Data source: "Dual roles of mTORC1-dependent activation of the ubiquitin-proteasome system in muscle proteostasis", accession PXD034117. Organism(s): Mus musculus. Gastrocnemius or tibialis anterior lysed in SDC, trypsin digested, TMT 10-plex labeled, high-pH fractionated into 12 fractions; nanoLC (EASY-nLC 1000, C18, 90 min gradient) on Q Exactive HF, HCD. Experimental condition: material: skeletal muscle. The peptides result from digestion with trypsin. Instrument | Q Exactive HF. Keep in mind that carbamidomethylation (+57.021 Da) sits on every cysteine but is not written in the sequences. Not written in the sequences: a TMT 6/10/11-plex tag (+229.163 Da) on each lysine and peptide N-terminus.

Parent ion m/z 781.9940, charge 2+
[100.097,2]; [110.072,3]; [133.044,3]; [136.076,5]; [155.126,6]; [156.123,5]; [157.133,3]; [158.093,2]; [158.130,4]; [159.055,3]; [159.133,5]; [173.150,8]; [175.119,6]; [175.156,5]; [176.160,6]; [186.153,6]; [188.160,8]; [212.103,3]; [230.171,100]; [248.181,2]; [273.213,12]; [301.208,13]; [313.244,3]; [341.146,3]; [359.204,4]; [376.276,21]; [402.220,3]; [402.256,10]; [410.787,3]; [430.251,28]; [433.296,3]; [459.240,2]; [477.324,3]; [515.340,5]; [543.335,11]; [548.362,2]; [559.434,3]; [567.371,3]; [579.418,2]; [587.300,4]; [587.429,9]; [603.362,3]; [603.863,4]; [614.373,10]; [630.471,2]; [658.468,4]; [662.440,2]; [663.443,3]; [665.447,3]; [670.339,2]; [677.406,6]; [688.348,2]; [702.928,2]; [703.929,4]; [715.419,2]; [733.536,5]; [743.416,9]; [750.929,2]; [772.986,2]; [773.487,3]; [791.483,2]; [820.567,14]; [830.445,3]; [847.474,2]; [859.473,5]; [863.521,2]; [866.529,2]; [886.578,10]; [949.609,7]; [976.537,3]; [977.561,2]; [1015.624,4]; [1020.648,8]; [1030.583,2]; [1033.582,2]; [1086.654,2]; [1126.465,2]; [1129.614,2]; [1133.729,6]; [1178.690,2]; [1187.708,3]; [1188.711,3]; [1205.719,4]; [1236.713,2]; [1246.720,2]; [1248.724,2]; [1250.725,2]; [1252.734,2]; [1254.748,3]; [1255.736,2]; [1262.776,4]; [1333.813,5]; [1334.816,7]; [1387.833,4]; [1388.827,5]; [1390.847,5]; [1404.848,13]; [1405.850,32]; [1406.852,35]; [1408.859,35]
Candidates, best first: {"AEIASKEK": "80%", "AEIASEKK": "15%"}
Neutral mass: 1561.973 Da
Interpreted peaks, taking the likeliest candidate:
230.171 intact tag
273.213 a1
301.208 b1
376.276 y1
402.256 a2
430.251 b2
515.340 a3
543.335 b3
567.371 y6++
614.373 b4
772.986 p-H2O++
773.487 p-H2O++ isotope
949.609 y4
1020.648 y5
1133.729 y6
1187.708 b7
1188.711 b7 isotope
1262.776 y7
Likely also present: GDGQTCYDIDECSEQPSR, charge 3, m/z 782.67; its peaks: y1 175.119, y3 359.204, b2 402.220, b3 459.240, b4 587.300, b5 688.348, b8 1126.465